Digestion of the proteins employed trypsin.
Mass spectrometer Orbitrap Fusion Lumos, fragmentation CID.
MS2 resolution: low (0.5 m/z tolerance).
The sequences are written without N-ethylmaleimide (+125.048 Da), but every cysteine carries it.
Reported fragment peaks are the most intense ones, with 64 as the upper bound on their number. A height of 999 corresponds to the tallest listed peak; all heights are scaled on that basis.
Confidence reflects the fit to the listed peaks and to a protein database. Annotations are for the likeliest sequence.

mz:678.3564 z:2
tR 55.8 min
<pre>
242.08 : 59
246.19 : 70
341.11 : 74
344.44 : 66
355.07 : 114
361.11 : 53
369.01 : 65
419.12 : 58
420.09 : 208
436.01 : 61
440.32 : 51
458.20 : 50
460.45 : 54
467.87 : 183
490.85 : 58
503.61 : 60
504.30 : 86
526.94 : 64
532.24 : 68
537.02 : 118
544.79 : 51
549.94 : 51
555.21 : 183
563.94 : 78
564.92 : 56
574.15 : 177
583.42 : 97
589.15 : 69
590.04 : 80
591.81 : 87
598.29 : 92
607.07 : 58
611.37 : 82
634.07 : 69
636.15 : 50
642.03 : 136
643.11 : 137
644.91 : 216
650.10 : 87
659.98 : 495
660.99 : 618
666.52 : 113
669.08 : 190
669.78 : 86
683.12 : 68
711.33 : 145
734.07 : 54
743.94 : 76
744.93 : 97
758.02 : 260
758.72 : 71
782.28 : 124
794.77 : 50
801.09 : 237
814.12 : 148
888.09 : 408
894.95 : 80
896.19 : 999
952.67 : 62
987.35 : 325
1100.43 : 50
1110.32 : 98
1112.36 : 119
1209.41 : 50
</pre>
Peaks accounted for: 574.15 y4 | 644.91 y5 +A | 801.09 y7 +GV | 888.09 y8 +S | 987.35 y9 +V | 1100.43 y10 +I | 369.01 b4 | 467.87 b5 +V | 555.21 b6 +S | 711.33 b8 +GV | 782.28 b9 +A | 896.19 b10 +N | 537.02 b6-H2O | 341.11 a4 | 669.08 precursor-H2O++
Proposed peptide: IAAIVSGVANGCR
Reliability: secure
Modifications: only the fixed ones
Molecular formula: C57H98N18O18S
Calculated mass: 1354.7027 Da
Intensity explained: 41%
Bonds covered: 7 of 12
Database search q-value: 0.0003
Observed mass: 1354.698 Da
Stretches of unproven order: I1-A3, G7-V8, G11-R13